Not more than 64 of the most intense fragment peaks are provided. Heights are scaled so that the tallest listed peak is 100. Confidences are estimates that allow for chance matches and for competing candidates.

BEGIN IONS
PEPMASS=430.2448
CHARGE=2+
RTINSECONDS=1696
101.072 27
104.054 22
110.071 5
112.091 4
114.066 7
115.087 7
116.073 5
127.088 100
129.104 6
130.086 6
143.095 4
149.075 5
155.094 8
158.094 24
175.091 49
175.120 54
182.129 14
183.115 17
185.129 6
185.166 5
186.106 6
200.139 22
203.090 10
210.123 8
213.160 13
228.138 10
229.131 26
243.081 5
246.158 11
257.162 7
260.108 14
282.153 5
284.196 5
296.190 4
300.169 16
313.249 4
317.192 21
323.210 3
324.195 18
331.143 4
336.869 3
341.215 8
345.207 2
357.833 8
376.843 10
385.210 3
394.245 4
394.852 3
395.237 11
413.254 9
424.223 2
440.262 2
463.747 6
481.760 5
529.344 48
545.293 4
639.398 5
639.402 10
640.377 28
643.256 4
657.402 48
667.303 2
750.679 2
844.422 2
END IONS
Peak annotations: 101.07 (imm. Q), 104.05 (imm. M), 158.09 (y(1)-NH3), 175.09 (a(2)), 175.12 (y(1)), 185.13 (int(LA)), 185.17 (int(VL-CO)), 213.16 (int(VL)), 229.13 (y(2)-NH3), 246.16 (y(2)), 284.20 (int(VLA)), 300.17 (y(3)-NH3), 317.19 (y(3)), 331.14 (b(3)), 341.22 (int(QVL)), 413.25 (y(4)-NH3), 529.34 (y(5)), 640.38 (y(6)-NH3), 657.40 (y(6))
Likeliest peptide: AMQVLAAR (secure)
PTMs: none
Elemental formula: C36H66N12O10S
Calculated monoisotopic mass: 858.4746 Da
Mass error: +0.6 ppm
Share of listed intensity explained: 52%
Protein match: Peptide chain release factor 1 (prfA, Q8NR57)
Position in protein: 271-278
Precursor neutral mass: 858.475 Da
Residues whose order the peaks leave open: A1-M2, V4-L5

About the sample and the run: Sample origin: Corynebacterium glutamicum ATCC 13032. The enzyme used for digestion was trypsin. Analysis was carried out on TripleTOF 6600.